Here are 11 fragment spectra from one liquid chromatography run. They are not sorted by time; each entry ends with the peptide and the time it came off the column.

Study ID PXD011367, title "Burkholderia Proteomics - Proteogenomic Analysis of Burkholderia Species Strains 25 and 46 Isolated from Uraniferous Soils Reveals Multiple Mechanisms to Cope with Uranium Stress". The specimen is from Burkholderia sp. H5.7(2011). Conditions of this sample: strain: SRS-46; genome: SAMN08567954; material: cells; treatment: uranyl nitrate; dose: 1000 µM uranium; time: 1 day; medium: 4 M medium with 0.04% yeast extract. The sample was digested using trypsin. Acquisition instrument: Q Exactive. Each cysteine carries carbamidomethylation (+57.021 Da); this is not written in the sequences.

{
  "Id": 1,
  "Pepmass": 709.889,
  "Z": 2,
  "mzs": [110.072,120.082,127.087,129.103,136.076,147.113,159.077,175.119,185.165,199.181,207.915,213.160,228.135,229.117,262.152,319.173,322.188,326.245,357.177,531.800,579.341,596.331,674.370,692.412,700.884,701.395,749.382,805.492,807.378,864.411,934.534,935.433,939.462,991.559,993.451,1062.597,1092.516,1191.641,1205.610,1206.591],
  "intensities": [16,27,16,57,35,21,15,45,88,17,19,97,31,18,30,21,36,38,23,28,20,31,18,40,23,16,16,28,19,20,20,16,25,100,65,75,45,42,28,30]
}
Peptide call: AGVEAGEILKEFR, 0.99
Assignments: 120.082 = immonium F | 175.119 = y1 | 228.135 = b3 | 229.117 = internal-VE | 322.188 = y2 | 357.177 = b4 | 531.800 = y9++ | 596.331 = y10++ | 674.370 = y12++ | 692.412 = y5 | 700.884 = p-H2O++ | 805.492 = y6 | 934.534 = y7 | 991.559 = y8 | 1062.597 = y9 | 1191.641 = y10
Retention time: 40.9 min

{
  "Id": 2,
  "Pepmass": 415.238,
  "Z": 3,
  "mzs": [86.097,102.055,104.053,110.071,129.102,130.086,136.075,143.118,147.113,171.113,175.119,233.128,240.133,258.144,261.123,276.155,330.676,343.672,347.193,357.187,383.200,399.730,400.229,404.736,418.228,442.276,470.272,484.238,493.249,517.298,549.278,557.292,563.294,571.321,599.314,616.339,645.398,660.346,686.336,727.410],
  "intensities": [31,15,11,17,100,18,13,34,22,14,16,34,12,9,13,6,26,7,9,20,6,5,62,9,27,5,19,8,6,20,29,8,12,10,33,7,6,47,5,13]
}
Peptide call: RAELEKVAAEK, 0.99
Assignments: 86.097 = immonium L/I | 102.055 = immonium E | 129.102 = y1-H2O | 130.086 = y1-NH3 | 147.113 = y1 | 258.144 = y2-H2O | 276.155 = y2 | 347.193 = y3 | 357.187 = b3 | 404.736 = b7-H2O++ | 418.228 = y4 | 442.276 = a4 | 470.272 = b4 | 517.298 = y5 | 571.321 = a5 | 599.314 = b5 | 645.398 = y6 | 727.410 = b6
Retention time: 23.4 min

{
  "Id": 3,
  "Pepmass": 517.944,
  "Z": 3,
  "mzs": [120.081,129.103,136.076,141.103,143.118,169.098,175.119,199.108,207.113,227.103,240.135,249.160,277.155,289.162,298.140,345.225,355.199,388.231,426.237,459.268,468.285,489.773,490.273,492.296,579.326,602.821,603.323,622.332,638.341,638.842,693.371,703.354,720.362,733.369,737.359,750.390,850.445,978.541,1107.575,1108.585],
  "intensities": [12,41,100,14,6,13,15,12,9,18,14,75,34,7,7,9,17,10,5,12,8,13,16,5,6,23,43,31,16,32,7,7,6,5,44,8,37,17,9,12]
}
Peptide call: LYAPEKIDYAVNR, 0.99
Assignments: 136.076 = immonium Y | 141.103 = internal-AP-CO | 169.098 = internal-AP | 175.119 = y1 | 199.108 = internal-PE-CO | 227.103 = internal-PE | 249.160 = a2 | 277.155 = b2 | 289.162 = y2 | 298.140 = internal-APE | 355.199 = internal-PEK | 388.231 = y3 | 426.237 = internal-APEK | 459.268 = y4 | 468.285 = internal-PEKI | 489.773 = y8++ | 490.273 = y8++ isotope | 602.821 = y10++ | 622.332 = y5 | 638.341 = y11++ | 737.359 = y6 | 850.445 = y7 | 978.541 = y8 | 1107.575 = y9 | 1108.585 = y9 isotope
Retention time: 33.1 min

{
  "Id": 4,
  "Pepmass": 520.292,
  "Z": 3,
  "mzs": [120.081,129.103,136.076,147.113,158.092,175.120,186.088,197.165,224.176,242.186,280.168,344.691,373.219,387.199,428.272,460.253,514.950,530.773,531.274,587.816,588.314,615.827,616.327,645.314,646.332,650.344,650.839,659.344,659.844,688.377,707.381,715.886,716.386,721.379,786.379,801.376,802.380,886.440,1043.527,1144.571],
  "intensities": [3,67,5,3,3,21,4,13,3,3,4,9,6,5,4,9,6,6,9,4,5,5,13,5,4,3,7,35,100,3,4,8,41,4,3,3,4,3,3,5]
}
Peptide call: KISGLGTVDEIRDR, 0.99
Assignments: 158.092 = y1-NH3 | 175.120 = y1 | 224.176 = b2-H2O | 242.186 = b2 | 280.168 = y4++ | 344.691 = y5++ | 530.773 = y9++ | 615.827 = y11++ | 650.344 = y12-H2O++ | 659.344 = y12++ | 688.377 = y5 | 715.886 = y13++ | 786.379 = y6-NH3
Retention time: 30.9 min

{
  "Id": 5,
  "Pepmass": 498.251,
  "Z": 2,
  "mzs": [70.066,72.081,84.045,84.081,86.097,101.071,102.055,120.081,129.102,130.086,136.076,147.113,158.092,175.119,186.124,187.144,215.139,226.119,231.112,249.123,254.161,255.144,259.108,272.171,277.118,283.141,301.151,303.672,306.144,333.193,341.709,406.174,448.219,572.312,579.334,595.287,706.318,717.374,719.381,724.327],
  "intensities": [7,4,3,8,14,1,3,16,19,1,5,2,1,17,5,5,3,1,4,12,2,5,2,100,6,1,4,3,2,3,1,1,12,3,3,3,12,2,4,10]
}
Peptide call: EFFGKDPR, 0.95
Assignments: 70.066 = immonium P | 84.045 = immonium E-H2O | 84.081 = immonium K-NH3 | 102.055 = a1 | 120.081 = immonium F | 158.092 = y1-NH3 | 175.119 = y1 | 186.124 = internal-GK | 249.123 = a2 | 254.161 = y2-H2O | 255.144 = y2-NH3 | 259.108 = b2-H2O | 272.171 = y2 | 277.118 = b2 | 301.151 = internal-GKD | 333.193 = internal-FGK | 406.174 = b3-H2O | 448.219 = internal-FGKD | 572.312 = y5 | 706.318 = b6-H2O | 719.381 = y6 | 724.327 = b6
Retention time: 26.2 min

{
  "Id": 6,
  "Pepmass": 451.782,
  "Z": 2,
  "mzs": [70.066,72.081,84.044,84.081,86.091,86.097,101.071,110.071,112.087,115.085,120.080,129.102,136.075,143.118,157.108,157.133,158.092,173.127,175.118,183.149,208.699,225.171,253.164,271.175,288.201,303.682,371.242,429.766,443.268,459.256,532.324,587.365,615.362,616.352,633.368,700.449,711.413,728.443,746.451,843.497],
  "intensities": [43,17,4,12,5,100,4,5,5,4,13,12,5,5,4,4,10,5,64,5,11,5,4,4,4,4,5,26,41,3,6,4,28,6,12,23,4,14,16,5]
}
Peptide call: RLTPFLR, 0.98
Assignments: 70.066 = immonium P | 86.097 = immonium L/I | 112.087 = immonium R-NH3 | 120.080 = immonium F | 157.108 = y1-H2O | 158.092 = y1-NH3 | 175.118 = y1 | 253.164 = b2-NH3 | 271.175 = y2-NH3 | 288.201 = y2 | 371.242 = b3 | 443.268 = p-NH3++ | 459.256 = internal-LTPF | 532.324 = y4 | 587.365 = a5 | 615.362 = b5 | 616.352 = y5-NH3 | 633.368 = y5 | 700.449 = a6 | 711.413 = b6-NH3 | 728.443 = b6 | 746.451 = y6
Retention time: 36.9 min

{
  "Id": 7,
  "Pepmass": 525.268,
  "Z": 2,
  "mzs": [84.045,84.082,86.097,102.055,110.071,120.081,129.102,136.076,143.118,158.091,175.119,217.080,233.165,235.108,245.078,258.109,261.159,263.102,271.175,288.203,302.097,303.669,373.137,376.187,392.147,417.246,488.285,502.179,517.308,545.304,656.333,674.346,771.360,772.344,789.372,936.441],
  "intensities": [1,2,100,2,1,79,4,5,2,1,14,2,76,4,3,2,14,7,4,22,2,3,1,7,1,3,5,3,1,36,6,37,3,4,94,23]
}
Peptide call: LFDEGAEIR, 0.99
Assignments: 84.045 = immonium E-H2O | 86.097 = immonium L/I | 102.055 = immonium E | 120.081 = immonium F | 158.091 = y1-NH3 | 175.119 = y1 | 217.080 = internal-DE-CO | 233.165 = a2 | 235.108 = internal-FD-CO | 245.078 = internal-DE | 258.109 = internal-EGA | 261.159 = b2 | 263.102 = internal-FD | 271.175 = y2-NH3 | 288.203 = y2 | 302.097 = internal-DEG | 373.137 = internal-DEGA | 376.187 = b3 | 392.147 = internal-FDE | 417.246 = y3 | 488.285 = y4 | 545.304 = y5 | 656.333 = y6-H2O | 674.346 = y6 | 771.360 = y7-H2O | 772.344 = y7-NH3 | 789.372 = y7 | 936.441 = y8
Retention time: 33.5 min

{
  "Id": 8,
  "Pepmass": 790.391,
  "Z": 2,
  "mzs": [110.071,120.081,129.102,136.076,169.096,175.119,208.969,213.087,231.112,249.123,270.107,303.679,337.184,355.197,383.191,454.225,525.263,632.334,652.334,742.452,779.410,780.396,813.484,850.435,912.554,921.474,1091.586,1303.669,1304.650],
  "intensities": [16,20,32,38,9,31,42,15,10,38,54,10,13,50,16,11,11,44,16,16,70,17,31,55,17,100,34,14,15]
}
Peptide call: EFPDGIAAFGTDALR, 0.99
Assignments: 120.081 = immonium F | 175.119 = y1 | 213.087 = internal-PD | 249.123 = a2 | 270.107 = internal-PDG | 383.191 = internal-PDGI | 525.263 = internal-PDGIAA | 632.334 = y6 | 652.334 = y13++ | 779.410 = y7 | 850.435 = y8 | 921.474 = y9 | 1091.586 = y11 | 1303.669 = y13
Retention time: 50.9 min

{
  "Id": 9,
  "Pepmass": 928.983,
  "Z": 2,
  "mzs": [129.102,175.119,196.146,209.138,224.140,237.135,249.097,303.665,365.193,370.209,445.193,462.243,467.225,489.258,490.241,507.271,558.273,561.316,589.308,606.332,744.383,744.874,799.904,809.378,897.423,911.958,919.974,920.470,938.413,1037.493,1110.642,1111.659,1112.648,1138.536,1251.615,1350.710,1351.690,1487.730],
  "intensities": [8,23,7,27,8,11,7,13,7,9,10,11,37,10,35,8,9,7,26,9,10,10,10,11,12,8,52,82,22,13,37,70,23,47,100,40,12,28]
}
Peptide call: QLQHVLTVENIDYER, 0.99
Assignments: 175.119 = y1 | 209.138 = internal-HV-CO | 224.140 = b2-H2O | 237.135 = internal-HV | 365.193 = internal-QHV | 370.209 = b3 | 467.225 = y3 | 489.258 = b4-H2O | 490.241 = b4-NH3 | 507.271 = b4 | 589.308 = b5-NH3 | 606.332 = b5 | 744.383 = y12++ | 799.904 = y13-NH3++ | 809.378 = y6 | 919.974 = p-H2O++ | 920.470 = p-NH3++ | 938.413 = y7 | 1037.493 = y8 | 1138.536 = y9 | 1251.615 = y10 | 1350.710 = y11 | 1487.730 = y12
Retention time: 38.0 min

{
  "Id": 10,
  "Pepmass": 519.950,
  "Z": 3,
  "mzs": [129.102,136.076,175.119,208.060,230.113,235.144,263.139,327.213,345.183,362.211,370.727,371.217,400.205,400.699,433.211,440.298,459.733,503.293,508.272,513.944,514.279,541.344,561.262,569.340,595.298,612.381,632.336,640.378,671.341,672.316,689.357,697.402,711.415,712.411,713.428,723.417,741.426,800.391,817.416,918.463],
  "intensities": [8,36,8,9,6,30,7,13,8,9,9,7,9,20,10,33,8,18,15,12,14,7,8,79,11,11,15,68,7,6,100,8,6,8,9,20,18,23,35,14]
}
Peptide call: RAVIEATQGEERAK, 0.99
Assignments: 129.102 = y1-H2O | 230.113 = internal-TQ | 327.213 = b3 | 345.183 = y6++ | 362.211 = b7-H2O++ | 371.217 = b7++ | 400.205 = y7-H2O++ | 400.699 = y7-NH3++ | 440.298 = b4 | 459.733 = y8++ | 503.293 = y4 | 513.944 = p-H2O+++ | 514.279 = p-NH3+++ | 541.344 = a5 | 569.340 = b5 | 612.381 = a6 | 632.336 = y5 | 640.378 = b6 | 671.341 = y6-H2O | 689.357 = y6 | 713.428 = a7 | 723.417 = b7-H2O | 741.426 = b7 | 800.391 = y7-NH3 | 817.416 = y7 | 918.463 = y8
Retention time: 22.2 min

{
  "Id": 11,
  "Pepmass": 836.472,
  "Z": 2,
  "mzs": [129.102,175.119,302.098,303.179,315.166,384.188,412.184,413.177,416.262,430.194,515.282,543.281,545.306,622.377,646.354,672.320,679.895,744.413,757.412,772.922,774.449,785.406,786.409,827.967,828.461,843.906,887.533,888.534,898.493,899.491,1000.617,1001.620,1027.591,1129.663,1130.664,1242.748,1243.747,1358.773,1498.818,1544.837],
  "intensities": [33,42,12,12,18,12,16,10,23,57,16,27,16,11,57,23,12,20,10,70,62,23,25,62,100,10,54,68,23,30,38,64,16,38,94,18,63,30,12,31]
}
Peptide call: KGEDIELLKTELQR, 0.99
Assignments: 175.119 = y1 | 302.098 = internal-GED | 303.179 = y2 | 315.166 = b3 | 412.184 = b4-H2O | 416.262 = y3 | 430.194 = b4 | 515.282 = a5 | 543.281 = b5 | 545.306 = y4 | 646.354 = y5 | 672.320 = b6 | 757.412 = a7 | 774.449 = y6 | 785.406 = b7 | 887.533 = y7 | 898.493 = b8 | 1000.617 = y8 | 1129.663 = y9 | 1242.748 = y10
Retention time: 36.3 min